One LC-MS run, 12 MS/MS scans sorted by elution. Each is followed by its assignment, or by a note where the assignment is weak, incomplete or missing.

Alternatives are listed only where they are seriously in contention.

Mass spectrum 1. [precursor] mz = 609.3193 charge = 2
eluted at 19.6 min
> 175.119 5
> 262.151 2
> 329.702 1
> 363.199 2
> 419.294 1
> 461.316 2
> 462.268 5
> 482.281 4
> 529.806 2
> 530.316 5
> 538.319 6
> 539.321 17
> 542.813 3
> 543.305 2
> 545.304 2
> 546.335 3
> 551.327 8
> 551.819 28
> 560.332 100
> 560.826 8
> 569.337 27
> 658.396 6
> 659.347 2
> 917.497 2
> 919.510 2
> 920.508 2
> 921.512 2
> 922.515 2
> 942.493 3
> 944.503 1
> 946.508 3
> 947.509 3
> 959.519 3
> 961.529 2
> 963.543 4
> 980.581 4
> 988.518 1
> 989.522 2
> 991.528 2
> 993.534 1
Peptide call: [+304.2071]-RNT[+79.9663]VTSR
Conf.: 99%
Modifications: a TMTpro tag on the N-terminus and phosphorylation on T3
Elemental formula: C40[13C]7H86N15[15N]2O18P
Precursor mass error: -0.8 ppm
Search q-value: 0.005
Source protein: Unconventional myosin-Ie (Myo1e, E9Q634)
Annotated peaks: y1 (175.119), y2 (262.151), y3 (363.199), b1 (461.316), y4 (462.268), y5-H3PO4 (545.304), precursor-H3PO4++ (560.332), b3-H3PO4 (658.396), y6-H3PO4 (659.347)

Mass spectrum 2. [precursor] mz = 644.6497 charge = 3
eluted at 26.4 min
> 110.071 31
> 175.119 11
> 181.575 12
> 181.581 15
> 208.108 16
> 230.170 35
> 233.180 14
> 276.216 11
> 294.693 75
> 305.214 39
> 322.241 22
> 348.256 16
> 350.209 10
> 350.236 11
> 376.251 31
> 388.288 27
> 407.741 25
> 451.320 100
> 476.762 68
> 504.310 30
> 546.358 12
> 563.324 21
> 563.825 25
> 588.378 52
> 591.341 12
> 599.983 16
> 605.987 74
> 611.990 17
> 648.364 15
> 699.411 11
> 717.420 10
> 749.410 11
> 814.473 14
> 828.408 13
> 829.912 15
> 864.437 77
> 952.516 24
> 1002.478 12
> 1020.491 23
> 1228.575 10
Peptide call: [+304.2071]-AQSGTDSS[+79.9663]PEHK[+304.2071]
Conf.: 80%
Next best: [+304.2071]-AQSGTDS[+79.9663]SPEHK[+304.2071], 15%
The fragments leave the site open.
Source protein: Serine/arginine repetitive matrix protein 2 (Srrm2, Q8BTI8)
Annotated peaks, taking the likeliest candidate: imm(H) (110.071), y2++ (294.693), tag ion (305.214), a1 (348.256), y3-H2O++ (350.209), b1 (376.251), y4++ (407.741), y1 (451.320), b2 (504.310), y2 (588.378), b3 (591.341), precursor-H3PO4+++ (611.990), b4 (648.364), y3-H2O (699.411), y3 (717.420), b5 (749.410), y4 (814.473), b6 (864.437), b8-H3PO4 (1020.491)

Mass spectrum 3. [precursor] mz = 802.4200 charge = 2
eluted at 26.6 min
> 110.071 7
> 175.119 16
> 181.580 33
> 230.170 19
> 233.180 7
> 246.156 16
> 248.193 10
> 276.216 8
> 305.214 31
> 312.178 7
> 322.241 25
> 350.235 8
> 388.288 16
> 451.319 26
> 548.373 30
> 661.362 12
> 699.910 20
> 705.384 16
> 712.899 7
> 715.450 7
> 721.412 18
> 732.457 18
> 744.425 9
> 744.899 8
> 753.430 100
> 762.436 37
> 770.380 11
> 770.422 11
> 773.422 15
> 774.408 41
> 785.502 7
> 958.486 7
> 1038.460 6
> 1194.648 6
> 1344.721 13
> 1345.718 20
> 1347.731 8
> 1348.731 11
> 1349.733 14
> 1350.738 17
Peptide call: [+304.2071]-ERDS[+79.9663]PSPK[+304.2071]
Conf.: 98%
Modifications: a TMTpro tag on the N-terminus, phosphorylation on S4 and a TMTpro tag on K8
Elemental formula: C53[13C]14H113N14[15N]4O24P
Precursor mass error: -0.6 ppm
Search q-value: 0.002
Source protein: Pre-mRNA-splicing factor CWC25 homolog (Cwc25, Q9DBF7)
Annotated peaks: tag ion (305.214), y1 (451.319), y2 (548.373), b3 (705.384), y4 (732.457), precursor-H3PO4++ (753.430), b4-H3PO4 (774.408), b6-H3PO4 (958.486), b6-H2O (1038.460)

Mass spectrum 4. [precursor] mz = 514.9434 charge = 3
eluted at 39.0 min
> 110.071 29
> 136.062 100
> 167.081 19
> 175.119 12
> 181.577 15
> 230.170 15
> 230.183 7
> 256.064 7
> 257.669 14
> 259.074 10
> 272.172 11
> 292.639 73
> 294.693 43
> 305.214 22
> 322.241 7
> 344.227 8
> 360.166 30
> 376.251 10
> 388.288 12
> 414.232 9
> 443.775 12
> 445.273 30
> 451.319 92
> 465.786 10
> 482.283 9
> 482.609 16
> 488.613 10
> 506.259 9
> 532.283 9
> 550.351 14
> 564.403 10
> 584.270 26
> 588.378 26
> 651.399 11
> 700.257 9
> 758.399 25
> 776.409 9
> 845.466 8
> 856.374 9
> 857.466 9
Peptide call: [+304.2071]-AS[+79.9663]PTDVHK[+304.2071]
Conf.: 95%
Modifications: a TMTpro tag on the N-terminus, phosphorylation on S2 and a TMTpro tag on K8
Elemental formula: C52[13C]14H110N13[15N]4O22P
Precursor mass error: -1.1 ppm
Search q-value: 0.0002
Source protein: Phostensin (Ppp1r18, Q8BQ30)
Annotated peaks: imm(H) (110.071), y2++ (294.693), tag ion (305.214), y3++ (344.227), b1 (376.251), b2-H3PO4 (445.273), y1 (451.319), precursor-H3PO4+++ (482.283), y2 (588.378), b5-H3PO4 (758.399), b5 (856.374), b6-H3PO4 (857.466)

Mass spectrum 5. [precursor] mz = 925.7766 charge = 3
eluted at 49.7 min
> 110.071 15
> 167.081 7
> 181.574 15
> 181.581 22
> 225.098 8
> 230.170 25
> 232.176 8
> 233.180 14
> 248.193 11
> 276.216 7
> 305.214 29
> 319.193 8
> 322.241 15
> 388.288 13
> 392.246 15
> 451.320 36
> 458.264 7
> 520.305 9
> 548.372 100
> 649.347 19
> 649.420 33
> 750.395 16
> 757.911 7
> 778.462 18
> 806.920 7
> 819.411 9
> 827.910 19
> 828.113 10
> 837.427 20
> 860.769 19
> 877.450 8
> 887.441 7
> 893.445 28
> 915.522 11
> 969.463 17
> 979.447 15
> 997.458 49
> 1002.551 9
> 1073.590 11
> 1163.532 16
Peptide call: [+304.2071]-SQETSC[+57.0215]PS[+79.9663]PASSVASHETPK[+304.2071]
Conf.: 98%
Modifications: a TMTpro tag on the N-terminus, carbamidomethylation on C6, phosphorylation on S8 and a TMTpro tag on K20
Elemental formula: C100[13C]14H186N27[15N]4O44PS
Precursor mass error: +0.0 ppm
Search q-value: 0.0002
Source protein: Synergin gamma (Synrg, Q5SV85)
Annotated peaks: imm(H) (110.071), internal-SH (225.098), tag ion (305.214), b1 (392.246), y1 (451.320), y5++ (458.264), b2 (520.305), y2 (548.372), b3 (649.347), y3 (649.420), b4 (750.395), y12++ (757.911), y4 (778.462), b5-H2O (819.411), b5 (837.427), y5 (915.522), a6 (969.463), b6-H2O (979.447), b6 (997.458), y6 (1002.551), y7 (1073.590), b8-H3PO4 (1163.532)

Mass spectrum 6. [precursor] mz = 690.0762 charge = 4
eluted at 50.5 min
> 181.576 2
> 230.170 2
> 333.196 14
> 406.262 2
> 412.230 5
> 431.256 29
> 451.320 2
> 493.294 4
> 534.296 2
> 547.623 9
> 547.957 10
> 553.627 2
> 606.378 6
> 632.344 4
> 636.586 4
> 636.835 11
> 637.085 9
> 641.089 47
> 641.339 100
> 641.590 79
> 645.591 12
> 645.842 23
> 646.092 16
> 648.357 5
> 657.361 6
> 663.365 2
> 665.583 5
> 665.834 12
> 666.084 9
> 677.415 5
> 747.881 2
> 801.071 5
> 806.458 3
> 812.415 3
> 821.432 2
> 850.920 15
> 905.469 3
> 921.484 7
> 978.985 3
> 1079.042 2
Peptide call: [+304.2071]-TSLAEDSC[+57.0215]LGRHS[+79.9663]PVPRPAS[+79.9663]R
Conf.: 95%
Next best: [+304.2071]-TSLAEDS[+79.9663]C[+57.0215]LGRHSPVPRPAS[+79.9663]R, 5%
The fragments leave the site open.
Modifications: a TMTpro tag on the N-terminus, carbamidomethylation on C8, phosphorylation on S13 and phosphorylation on S20
Elemental formula: C102[13C]7H184N34[15N]2O41P2S
Precursor mass error: -1.2 ppm
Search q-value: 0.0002
Source protein: Nuclear factor of activated T-cells, cytoplasmic 2 (Nfatc2, Q60591)
Annotated peaks, taking the likeliest candidate: y6-H3PO4++ (333.196), b1 (406.262), y4-H3PO4 (412.230), y8-H3PO4++ (431.256), b2 (493.294), b3 (606.378), precursor-H3PO4++++ (665.583), precursor-H3PO4++++ iso1 (665.834), precursor-H3PO4++++ iso2 (666.084), b4 (677.415), b11++ (747.881), b5 (806.458), b13-H3PO4++ (850.920), b6 (921.484)

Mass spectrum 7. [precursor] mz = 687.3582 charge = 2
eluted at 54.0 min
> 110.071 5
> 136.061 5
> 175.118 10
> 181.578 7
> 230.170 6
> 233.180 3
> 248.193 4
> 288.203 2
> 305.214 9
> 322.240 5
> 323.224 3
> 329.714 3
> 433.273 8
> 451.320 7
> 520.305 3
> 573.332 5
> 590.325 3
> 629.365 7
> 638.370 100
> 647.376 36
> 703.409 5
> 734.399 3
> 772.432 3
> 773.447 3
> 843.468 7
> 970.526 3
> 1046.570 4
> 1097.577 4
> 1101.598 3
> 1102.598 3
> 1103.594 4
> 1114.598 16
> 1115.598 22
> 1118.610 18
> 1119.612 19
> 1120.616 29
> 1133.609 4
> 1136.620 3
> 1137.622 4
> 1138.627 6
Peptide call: [+304.2071]-QAS[+79.9663]LSQSIR
Conf.: 99%
Modifications: a TMTpro tag on the N-terminus and phosphorylation on S3
Elemental formula: C48[13C]7H98N15[15N]2O21P
Precursor mass error: -1.3 ppm
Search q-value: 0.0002
Source protein: Inactive rhomboid protein 2 (Rhbdf2, Q80WQ6)
Annotated peaks: y1 (175.118), y2 (288.203), tag ion (305.214), b1 (433.273), b3-H3PO4 (573.332), y5 (590.325), precursor-H3PO4++ (638.370), y6 (703.409), y7-H3PO4 (772.432), b5-H3PO4 (773.447), y8-H3PO4 (843.468)

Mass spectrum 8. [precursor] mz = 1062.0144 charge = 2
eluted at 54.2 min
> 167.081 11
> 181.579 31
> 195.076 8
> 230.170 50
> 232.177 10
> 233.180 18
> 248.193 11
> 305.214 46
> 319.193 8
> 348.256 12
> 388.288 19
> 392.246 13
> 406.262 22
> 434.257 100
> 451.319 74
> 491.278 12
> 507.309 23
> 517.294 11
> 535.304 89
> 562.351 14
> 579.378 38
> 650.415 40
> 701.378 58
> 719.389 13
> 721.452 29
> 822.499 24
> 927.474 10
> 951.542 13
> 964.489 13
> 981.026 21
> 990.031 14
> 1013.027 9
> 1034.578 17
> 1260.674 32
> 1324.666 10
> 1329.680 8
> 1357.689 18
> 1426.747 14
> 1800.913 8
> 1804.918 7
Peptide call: [+304.2071]-ETPS[+79.9663]PEM[+15.9949]ETAAQK[+304.2071]
Conf.: 99%
Modifications: a TMTpro tag on the N-terminus, phosphorylation on S4, oxidation on M7 and a TMTpro tag on K13
Elemental formula: C74[13C]14H146N17[15N]4O34PS
Precursor mass error: -0.4 ppm
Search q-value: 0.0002
Source protein: Unconventional myosin-IXb (Myo9b, Q9QY06)
Annotated peaks: tag ion (305.214), a1 (406.262), b1 (434.257), y1 (451.319), a2 (507.309), b2-H2O (517.294), b2 (535.304), y2-NH3 (562.351), y2 (579.378), y3 (650.415), b4-H3PO4 (701.378), y4 (721.452), y5 (822.499), b6-H3PO4 (927.474), y6 (951.542), precursor-H3PO4++ (1013.027), y7-CH4SO (1034.578), y9-CH4SO (1260.674), y9 (1324.666)

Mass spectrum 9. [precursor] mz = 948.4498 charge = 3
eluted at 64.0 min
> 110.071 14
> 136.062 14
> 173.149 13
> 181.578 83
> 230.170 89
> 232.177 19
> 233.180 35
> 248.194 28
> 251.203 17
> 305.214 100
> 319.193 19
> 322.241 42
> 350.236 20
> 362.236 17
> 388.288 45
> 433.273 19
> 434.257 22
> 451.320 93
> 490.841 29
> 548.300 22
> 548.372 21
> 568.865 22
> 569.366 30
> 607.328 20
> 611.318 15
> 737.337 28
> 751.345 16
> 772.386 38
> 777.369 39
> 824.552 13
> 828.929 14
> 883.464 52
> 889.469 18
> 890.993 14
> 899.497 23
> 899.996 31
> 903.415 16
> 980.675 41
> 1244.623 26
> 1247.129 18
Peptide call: [+304.2071]-GADNDGS[+79.9663]GSESGYTT[+79.9663]PK[+304.2071]K[+304.2071]
Conf.: 20%
Next best: [+304.2071]-GADNDGSGS[+79.9663]ESGYTT[+79.9663]PK[+304.2071]K[+304.2071], 10%; [+304.2071]-GADNDGS[+79.9663]GS[+79.9663]ESGYTTPK[+304.2071]K[+304.2071], 10%; [+304.2071]-GADNDGS[+79.9663]GSESGY[+79.9663]TTPK[+304.2071]K[+304.2071], 10%; something else, 50%
The fragments leave the site open.
Annotated peaks, taking the likeliest candidate: tag ion (305.214), b1 (362.236), b2 (433.273), y1 (451.320), y3++ (490.841), b3 (548.300), b5 (777.369), b7-H3PO4 (903.415), y3 (980.675)

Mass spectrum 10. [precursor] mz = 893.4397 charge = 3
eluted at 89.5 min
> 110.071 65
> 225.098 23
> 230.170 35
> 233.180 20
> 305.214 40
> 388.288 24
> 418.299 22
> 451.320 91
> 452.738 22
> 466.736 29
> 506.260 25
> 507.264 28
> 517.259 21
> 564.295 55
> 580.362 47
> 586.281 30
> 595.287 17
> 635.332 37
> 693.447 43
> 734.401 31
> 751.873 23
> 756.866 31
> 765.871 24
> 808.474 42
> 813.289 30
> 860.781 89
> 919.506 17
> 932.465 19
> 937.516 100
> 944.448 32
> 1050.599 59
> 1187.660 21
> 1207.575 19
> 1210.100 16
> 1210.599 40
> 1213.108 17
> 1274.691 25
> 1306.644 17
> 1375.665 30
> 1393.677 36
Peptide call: [+304.2071]-GSDAVS[+79.9663]ETSSVSHIEDLEK[+304.2071]
Conf.: 98%
Modifications: a TMTpro tag on the N-terminus, phosphorylation on S6 and a TMTpro tag on K19
Elemental formula: C97[13C]14H183N24[15N]4O45P
Precursor mass error: -0.3 ppm
Source protein: Pyridoxal-dependent decarboxylase domain-containing protein 1 (Pdxdc1, Q99K01)
Annotated peaks: imm(H) (110.071), internal-SH (225.098), tag ion (305.214), y1 (451.320), b3 (564.295), y2 (580.362), b4 (635.332), y3 (693.447), b5 (734.401), b13-H3PO4++ (765.871), y4 (808.474), precursor-H3PO4+++ (860.781), y5-H2O (919.506), b7-H3PO4 (932.465), y5 (937.516), b16-H3PO4++ (944.448), y6 (1050.599), y7 (1187.660), b10-H3PO4 (1207.575), y8 (1274.691), b11-H3PO4 (1306.644), b12-H3PO4 (1393.677)

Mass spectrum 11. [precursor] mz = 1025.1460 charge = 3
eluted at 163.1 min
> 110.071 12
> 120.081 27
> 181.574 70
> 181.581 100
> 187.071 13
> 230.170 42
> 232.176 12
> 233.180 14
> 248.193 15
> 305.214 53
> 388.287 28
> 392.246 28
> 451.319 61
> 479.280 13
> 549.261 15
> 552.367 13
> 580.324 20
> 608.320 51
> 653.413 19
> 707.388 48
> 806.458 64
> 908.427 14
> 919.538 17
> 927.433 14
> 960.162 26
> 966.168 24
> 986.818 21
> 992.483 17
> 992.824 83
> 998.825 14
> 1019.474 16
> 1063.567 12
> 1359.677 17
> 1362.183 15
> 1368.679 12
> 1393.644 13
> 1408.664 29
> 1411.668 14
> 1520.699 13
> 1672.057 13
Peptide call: [+304.2071]-SSEVVLS[+79.9663]GDDEDYQRIY[+79.9663]TTK[+304.2071]
Conf.: 50%
Next best: [+304.2071]-SSEVVLS[+79.9663]GDDEDY[+79.9663]QRIYTTK[+304.2071], 45%
The fragments leave the site open.
Source protein: AHNAK nucleoprotein (Ahnak, E9Q616)
Annotated peaks, taking the likeliest candidate: tag ion (305.214), b1 (392.246), y1 (451.319), b2 (479.280), y2 (552.367), a3 (580.324), b3 (608.320), y3 (653.413), b4 (707.388), b5 (806.458), y11++ (908.427), b6 (919.538), precursor-H3PO4+++ (992.483), precursor-NH3+++ (1019.474)

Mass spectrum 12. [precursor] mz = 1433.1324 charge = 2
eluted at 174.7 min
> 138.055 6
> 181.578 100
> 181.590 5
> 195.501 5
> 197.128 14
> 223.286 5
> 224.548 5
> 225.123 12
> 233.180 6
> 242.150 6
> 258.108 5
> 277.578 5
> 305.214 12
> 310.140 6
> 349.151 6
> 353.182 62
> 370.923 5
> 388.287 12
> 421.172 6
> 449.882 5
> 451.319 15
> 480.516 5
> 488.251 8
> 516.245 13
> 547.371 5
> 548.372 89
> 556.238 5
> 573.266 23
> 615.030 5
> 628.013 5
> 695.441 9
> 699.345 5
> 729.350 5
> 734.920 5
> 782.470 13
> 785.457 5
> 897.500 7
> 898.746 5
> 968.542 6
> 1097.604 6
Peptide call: [+42.0106]-S[+79.9663]LQYGAEETPLAGS[+79.9663]YGAADSFPK[+304.2071]
Conf.: 40%
Next best: [+42.0106]-S[+79.9663]LQYGAEET[+79.9663]PLAGSYGAADSFPK[+304.2071], 25%; [+42.0106]-S[+79.9663]LQYGAEETPLAGSY[+79.9663]GAADSFPK[+304.2071], 20%
The fragments leave the site open.
Source protein: Ras-related GTP-binding protein C (Rragc, Q99K70)
Annotated peaks, taking the likeliest candidate: b2-H3PO4 (225.123), internal-LQ (242.150), internal-GAE (258.108), tag ion (305.214), internal-QYG (349.151), b3-H3PO4 (353.182), internal-YGAE (421.172), y1 (451.319), b4-H3PO4 (516.245), y2 (548.372), b5-H3PO4 (573.266), y3 (695.441), y4 (782.470), y5 (897.500), y6 (968.542)

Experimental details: Species of origin: Mus musculus. Conditions of this sample: material: bone marrow-derived macrophages. For digestion, trypsin was used. Fragmentation by HCD; spectra measured on Orbitrap Eclipse.